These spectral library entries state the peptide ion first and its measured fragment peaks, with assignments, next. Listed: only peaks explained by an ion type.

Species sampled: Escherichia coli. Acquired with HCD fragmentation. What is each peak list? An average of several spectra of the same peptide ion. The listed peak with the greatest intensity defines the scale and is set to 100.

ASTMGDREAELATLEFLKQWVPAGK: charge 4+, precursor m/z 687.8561
204.136 22 y2
226.120 7 internal PAG
242.115 19 b3-H2O
260.126 5 b3
275.174 8 y3
354.216 8 y4-H2O
372.227 100 y4
471.297 10 y5
516.212 8 b10-NH3^2+
542.314 11 internal KQWV
587.347 6 y10^2+
651.869 7 y11^2+
657.377 10 y6
758.936 11 y13^2+
768.415 6 y7-NH3
785.444 14 y7
786.761 16 y21^3+
794.457 11 y14^2+
830.443 13 y22^3+
864.127 7 y23^3+
913.534 15 y8
1026.620 7 y9
1048.440 15 b10
1173.688 7 y10
1302.731 5 y11
Reliability: secure